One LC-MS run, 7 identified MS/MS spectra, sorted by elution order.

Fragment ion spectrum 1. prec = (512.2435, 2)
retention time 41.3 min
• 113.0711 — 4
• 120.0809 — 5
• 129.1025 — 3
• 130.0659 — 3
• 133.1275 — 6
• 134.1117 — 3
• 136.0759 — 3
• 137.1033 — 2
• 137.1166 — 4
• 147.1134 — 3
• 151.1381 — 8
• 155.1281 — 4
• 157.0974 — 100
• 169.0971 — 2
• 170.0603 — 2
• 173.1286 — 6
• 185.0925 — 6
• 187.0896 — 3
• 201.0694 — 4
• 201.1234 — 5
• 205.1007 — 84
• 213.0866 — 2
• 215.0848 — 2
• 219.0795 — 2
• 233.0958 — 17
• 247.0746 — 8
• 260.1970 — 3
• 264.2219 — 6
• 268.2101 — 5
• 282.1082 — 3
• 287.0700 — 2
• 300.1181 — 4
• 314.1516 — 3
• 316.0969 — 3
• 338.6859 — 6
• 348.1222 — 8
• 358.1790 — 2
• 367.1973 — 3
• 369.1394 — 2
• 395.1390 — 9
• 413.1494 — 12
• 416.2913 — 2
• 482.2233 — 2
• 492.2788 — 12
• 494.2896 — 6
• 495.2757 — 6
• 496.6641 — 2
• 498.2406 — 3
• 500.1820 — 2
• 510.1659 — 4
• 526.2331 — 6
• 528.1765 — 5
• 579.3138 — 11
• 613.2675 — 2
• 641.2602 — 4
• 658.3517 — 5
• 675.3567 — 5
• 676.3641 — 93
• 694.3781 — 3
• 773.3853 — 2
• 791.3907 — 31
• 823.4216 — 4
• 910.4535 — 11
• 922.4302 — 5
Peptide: TMDPSC[+125.0477]LK[+4.0251]
Confidence: very likely, 90%
Ions assigned:
mz,ion
151.1381,y1
264.2219,y2
492.2788,y3
579.3138,y4
676.3641,y5
338.6859,y5(2+)
791.3907,y6
922.4302,y7
233.0958,b2
348.1222,b3
133.1275,y1-H2O
134.1117,y1-NH3
658.3517,y5-H2O
773.3853,y6-H2O
215.0848,b2-H2O
205.1007,a2
157.0974,internal PS-CO
185.0925,internal PS
213.0866,internal DP
219.0795,internal MD-CO
247.0746,internal MD
282.1082,internal DPS-H2O
300.1181,internal DPS
316.0969,internal SC[+125.0477]
395.1390,internal PSC[+125.0477]-H2O
413.1494,internal PSC[+125.0477]
526.2331,internal PSC[+125.0477]L
528.1765,internal DPSC[+125.0477]

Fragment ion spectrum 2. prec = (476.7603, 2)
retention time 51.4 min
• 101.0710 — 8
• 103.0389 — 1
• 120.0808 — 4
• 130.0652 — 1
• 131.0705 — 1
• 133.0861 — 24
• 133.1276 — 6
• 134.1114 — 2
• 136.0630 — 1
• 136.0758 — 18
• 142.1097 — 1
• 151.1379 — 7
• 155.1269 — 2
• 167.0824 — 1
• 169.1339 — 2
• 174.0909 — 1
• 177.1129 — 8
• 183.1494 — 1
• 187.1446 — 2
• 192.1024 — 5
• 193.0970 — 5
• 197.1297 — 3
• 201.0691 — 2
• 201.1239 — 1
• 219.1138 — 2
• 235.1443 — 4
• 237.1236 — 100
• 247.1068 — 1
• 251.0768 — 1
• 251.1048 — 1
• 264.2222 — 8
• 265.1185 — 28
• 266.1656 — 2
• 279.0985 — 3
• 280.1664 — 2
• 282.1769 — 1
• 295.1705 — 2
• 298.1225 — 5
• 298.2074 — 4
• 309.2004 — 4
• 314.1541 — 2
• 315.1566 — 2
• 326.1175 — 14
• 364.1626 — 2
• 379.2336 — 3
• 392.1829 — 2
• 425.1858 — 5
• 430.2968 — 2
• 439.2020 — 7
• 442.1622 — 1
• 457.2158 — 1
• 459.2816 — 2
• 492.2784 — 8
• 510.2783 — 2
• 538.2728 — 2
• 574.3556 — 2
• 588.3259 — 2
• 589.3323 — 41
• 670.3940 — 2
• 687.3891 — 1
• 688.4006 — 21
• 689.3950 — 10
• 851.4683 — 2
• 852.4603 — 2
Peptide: TYVPC[+125.0477]LK[+4.0251]
Confidence: very likely, 90%
Ions assigned:
mz,ion
151.1379,y1
264.2222,y2
492.2784,y3
589.3323,y4
295.1705,y4(2+)
688.4006,y5
851.4683,y6
265.1185,b2
133.1276,y1-H2O
134.1114,y1-NH3
247.1068,b2-H2O
237.1236,a2
169.1339,internal VP-CO
197.1297,internal VP
298.1225,internal PC[+125.0477]-CO
326.1175,internal PC[+125.0477]
425.1858,internal VPC[+125.0477]
439.2020,internal PC[+125.0477]L
538.2728,internal VPC[+125.0477]L
136.0758,Y immonium

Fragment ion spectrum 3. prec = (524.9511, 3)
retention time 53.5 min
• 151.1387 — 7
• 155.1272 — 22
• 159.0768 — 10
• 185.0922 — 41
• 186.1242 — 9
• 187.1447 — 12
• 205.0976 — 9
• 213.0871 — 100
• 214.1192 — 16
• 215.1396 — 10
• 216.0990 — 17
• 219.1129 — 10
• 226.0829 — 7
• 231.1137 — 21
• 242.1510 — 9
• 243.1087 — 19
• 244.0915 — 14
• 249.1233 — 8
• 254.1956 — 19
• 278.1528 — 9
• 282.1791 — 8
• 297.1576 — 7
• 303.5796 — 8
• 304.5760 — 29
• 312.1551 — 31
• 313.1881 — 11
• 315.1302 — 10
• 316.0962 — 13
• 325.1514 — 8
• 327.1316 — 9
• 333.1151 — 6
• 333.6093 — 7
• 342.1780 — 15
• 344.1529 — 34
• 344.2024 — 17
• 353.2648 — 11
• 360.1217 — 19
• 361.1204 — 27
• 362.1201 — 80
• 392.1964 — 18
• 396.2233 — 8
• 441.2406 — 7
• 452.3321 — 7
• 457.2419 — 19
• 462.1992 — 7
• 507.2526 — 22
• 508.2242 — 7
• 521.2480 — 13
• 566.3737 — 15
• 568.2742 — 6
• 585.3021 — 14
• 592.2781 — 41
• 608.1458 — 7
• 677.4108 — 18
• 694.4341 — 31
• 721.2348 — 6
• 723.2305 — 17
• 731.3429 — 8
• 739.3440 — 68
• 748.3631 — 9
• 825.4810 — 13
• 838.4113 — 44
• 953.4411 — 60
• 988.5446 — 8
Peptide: TNQLQYMQNVVVK[+8.0142]
Confidence: near certain, 99%
Ions assigned:
mz,ion
155.1272,y1
254.1956,y2
353.2648,y3
452.3321,y4
566.3737,y5
694.4341,y6
825.4810,y7
988.5446,y8
216.0990,b2
344.1529,b3
457.2419,b4
585.3021,b5
748.3631,b6
677.4108,y6-NH3
327.1316,b3-NH3
568.2742,b5-NH3
731.3429,b6-NH3
313.1881,internal NVV
342.1780,internal QNV

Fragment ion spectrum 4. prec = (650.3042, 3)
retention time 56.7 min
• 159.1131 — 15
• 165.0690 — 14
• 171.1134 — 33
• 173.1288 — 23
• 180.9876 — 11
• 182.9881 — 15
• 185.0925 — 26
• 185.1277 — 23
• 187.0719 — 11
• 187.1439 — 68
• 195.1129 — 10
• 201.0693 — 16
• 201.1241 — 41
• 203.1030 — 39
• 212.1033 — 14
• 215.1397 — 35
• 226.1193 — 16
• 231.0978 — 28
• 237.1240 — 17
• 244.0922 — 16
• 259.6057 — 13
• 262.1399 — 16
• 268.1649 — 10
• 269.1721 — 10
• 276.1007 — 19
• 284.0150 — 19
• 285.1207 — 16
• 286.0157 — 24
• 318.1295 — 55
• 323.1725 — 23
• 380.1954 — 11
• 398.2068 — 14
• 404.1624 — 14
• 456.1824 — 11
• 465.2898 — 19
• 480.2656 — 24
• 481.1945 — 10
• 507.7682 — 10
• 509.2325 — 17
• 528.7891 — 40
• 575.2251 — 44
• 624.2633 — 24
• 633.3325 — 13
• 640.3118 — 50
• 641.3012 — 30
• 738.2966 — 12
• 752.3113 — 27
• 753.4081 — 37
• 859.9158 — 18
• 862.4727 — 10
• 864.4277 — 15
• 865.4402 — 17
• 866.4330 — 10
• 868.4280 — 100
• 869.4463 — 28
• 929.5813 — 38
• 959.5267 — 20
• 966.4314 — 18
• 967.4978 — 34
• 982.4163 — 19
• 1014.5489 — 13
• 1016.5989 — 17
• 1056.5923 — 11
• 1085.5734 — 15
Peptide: TEPPQGEDQVDIC[+125.0477]NLR[+10.0083]
Confidence: very likely, 90%
Ions assigned:
mz,ion
185.1277,y1
640.3118,y4
753.4081,y5
868.4280,y6
967.4978,y7
859.9158,y14(2+)
231.0978,b2
982.4163,b9
203.1030,a2
323.1725,internal PPQ
380.1954,internal PPQG
624.2633,internal PPQGED

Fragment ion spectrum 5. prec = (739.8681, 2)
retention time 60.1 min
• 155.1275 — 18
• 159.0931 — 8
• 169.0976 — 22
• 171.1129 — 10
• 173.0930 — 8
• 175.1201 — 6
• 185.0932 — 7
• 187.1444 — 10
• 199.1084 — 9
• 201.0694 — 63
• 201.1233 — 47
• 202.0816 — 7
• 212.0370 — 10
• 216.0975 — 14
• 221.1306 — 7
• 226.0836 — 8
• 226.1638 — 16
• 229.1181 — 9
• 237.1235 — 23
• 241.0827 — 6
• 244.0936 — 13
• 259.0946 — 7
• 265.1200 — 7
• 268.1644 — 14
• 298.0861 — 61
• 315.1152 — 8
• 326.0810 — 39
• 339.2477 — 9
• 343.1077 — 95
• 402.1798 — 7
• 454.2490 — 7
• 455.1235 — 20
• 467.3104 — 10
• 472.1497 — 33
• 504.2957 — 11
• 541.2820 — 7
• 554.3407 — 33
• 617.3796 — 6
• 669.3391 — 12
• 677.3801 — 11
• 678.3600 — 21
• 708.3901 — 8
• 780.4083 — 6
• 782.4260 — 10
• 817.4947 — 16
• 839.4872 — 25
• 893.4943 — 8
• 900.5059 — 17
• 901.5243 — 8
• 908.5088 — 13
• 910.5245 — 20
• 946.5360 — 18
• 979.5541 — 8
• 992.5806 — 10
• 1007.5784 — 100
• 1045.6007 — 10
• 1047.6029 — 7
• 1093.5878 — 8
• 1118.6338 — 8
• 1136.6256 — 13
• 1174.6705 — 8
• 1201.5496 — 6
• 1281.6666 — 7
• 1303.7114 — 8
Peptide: C[+125.0477]NEPAVWSQLAK[+8.0142]
Confidence: very likely, 90%
Ions assigned:
mz,ion
155.1275,y1
226.1638,y2
339.2477,y3
467.3104,y4
554.3407,y5
839.4872,y7
910.5245,y8
1007.5784,y9
504.2957,y9(2+)
1136.6256,y10
343.1077,b2
472.1497,b3
893.4943,y8-NH3
326.0810,b2-NH3
455.1235,b3-NH3
201.0694,a1
315.1152,a2
169.0976,internal PA
171.1129,internal AV
216.0975,internal SQ
226.0836,internal NE-H2O
244.0936,internal NE
268.1644,internal PAV
402.1798,internal WSQ
454.2490,internal PAVW
541.2820,internal PAVWS
669.3391,internal PAVWSQ
159.0931,W immonium

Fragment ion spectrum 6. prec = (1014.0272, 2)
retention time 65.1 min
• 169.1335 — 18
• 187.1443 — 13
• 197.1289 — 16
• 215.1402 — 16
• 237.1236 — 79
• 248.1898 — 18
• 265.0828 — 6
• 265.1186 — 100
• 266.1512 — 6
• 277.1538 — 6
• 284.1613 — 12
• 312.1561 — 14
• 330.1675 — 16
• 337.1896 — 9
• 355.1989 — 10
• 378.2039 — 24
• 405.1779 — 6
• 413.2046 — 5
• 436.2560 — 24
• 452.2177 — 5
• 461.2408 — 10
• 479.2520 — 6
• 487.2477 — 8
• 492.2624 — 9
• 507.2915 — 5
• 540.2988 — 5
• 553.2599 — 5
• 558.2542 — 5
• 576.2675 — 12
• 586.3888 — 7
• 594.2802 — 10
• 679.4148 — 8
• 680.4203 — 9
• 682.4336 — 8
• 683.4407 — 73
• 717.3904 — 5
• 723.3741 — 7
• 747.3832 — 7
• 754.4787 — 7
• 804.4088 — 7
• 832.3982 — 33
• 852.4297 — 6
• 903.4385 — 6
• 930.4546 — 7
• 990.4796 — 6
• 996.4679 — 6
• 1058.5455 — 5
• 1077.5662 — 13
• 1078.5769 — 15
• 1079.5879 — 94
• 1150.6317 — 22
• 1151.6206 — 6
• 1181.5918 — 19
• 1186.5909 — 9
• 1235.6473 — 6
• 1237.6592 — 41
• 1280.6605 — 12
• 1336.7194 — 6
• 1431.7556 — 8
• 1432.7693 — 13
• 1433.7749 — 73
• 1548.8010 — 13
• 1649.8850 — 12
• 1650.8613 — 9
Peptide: TYITDPVSAPC[+125.0477]APPLQPK[+4.0251]
Confidence: very likely, 90%
Ions assigned:
mz,ion
248.1898,y2
586.3888,y5
683.4407,y6
754.4787,y7
1079.5879,y9
540.2988,y9(2+)
1150.6317,y10
1237.6592,y11
1336.7194,y12
1433.7749,y13
717.3904,y13(2+)
1548.8010,y14
265.1186,b2
378.2039,b3
479.2520,b4
594.2802,b5
461.2408,b4-H2O
576.2675,b5-H2O
930.4546,b9-H2O
237.1236,a2
169.1335,internal PV-CO
187.1443,internal IT-CO
197.1289,internal PV
215.1402,internal IT
266.1512,internal APP
277.1538,internal YI
284.1613,internal PVS
312.1561,internal DPV
330.1675,internal ITD
355.1989,internal PVSA
413.2046,internal TDPV
436.2560,internal PPLQ

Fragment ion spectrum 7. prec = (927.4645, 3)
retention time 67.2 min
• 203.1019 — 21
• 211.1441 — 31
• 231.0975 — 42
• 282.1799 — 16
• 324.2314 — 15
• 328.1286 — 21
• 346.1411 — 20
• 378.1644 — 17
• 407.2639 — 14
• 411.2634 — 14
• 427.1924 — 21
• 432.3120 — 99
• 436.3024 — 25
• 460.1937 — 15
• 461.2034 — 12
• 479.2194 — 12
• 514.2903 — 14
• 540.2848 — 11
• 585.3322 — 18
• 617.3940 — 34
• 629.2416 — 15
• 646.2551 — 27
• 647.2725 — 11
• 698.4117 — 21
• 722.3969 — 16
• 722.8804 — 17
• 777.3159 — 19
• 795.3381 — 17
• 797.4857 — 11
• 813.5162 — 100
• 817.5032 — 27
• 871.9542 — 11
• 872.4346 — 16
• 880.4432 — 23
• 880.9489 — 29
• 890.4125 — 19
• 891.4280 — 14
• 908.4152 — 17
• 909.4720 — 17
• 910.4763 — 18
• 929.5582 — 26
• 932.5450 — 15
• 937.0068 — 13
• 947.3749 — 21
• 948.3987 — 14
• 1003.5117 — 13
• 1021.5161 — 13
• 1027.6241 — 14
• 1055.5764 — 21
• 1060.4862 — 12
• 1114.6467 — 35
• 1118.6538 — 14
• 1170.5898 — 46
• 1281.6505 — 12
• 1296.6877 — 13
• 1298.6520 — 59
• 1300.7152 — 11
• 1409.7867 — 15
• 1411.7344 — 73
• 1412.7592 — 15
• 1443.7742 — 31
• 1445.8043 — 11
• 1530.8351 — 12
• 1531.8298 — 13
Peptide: TEFTQGMILPTM[+15.9949]NGESVDPVGQPALK[+4.0251]
Confidence: very likely, 90%
Ions assigned:
mz,ion
432.3120,y4
617.3940,y6
813.5162,y8
407.2639,y8(2+)
1027.6241,y10
1114.6467,y11
1300.7152,y13
880.4432,y17(2+)
231.0975,b2
378.1644,b3
479.2194,b4
795.3381,b7
908.4152,b8
1021.5161,b9
461.2034,b4-H2O
647.2725,b6-NH3
777.3159,b7-H2O
890.4125,b8-H2O
1003.5117,b9-H2O
203.1019,a2
282.1799,internal PAL
324.2314,internal ILP
646.2551,internal PTM[+15.9949]NGE
880.9489,y17(2+) isotope

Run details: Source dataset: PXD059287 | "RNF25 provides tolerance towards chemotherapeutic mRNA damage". Sample origin: Homo sapiens. The study asks how cells tolerate RNA damage caused by the chemotherapeutic nucleoside analogue azacytidine, and identifies RNF25 as a resistance factor and GCN1/GCN2 as mediators of the integrated stress response. Triple-SILAC-labelled HAP1 cells of different genotypes (control AAVS, RNF25, GCN1 or GCN2 knockout) were treated with cytidine or azacytidine for 4 hours. Labels were pooled, and ubiquitylome (diGly) and phosphoproteome enrichments were analysed. SILAC HAP1 lysates (RIPA, 500 mM NaCl, sonication) pooled 1:1:1, acetone precipitated, trypsin digested; diGly antibody or TiO2 enrichment, SCX fractionation, StageTips; nanoLC C18 55 cm, DDA top15 HCD on Orbitrap. The protein sample was treated with trypsin for digestion. Mass spectrometer Q Exactive Plus, fragmentation HCD.